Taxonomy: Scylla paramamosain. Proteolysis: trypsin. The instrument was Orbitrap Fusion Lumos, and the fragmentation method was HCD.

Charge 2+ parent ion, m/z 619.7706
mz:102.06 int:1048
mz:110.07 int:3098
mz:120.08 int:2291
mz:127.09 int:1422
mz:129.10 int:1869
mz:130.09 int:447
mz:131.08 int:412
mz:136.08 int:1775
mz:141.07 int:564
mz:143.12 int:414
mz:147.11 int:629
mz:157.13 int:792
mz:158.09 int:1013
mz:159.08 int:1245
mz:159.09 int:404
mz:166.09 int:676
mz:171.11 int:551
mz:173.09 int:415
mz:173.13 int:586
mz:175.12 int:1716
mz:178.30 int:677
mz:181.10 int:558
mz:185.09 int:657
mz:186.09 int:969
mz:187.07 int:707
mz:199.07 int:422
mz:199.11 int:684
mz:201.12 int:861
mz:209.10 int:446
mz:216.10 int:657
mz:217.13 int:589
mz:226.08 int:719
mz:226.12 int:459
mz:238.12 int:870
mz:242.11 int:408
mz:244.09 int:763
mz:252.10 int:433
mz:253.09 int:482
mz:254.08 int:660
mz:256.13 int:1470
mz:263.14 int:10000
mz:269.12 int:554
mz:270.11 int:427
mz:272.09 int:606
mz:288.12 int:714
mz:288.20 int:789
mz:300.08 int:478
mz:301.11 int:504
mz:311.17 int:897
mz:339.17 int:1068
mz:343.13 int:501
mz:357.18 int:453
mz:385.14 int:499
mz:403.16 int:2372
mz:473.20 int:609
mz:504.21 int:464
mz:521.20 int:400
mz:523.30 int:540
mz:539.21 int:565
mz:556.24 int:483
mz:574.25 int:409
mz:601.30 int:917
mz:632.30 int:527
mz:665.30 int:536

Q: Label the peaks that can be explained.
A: 166.09 (y1), 263.14 (y2), 665.30 (y6), 159.08 (b2), 288.12 (b3), 473.20 (b5), 574.25 (b6), 601.30 (y6-CH4SO), 141.07 (b2-H2O), 270.11 (b3-H2O), 385.14 (b4-NH3), 556.24 (b6-H2O), 131.08 (a2), 238.12 (int(PTG-H2O)), 256.13 (int(PTG)), 301.11 (int(GEN)), 357.18 (int(TPTG)), 403.16 (int(PTGM(+15.99))), 102.06 (imm(E)), 120.08 (imm(F))

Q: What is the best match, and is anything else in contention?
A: TGENATPTGM(+15.99)PF 0.98

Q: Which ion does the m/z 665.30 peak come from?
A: The signal at m/z 665.30 is annotated y6: the last 6 residues (PTGMPF), charge 1+.

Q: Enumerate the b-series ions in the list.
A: b2, b3, b5 and b6.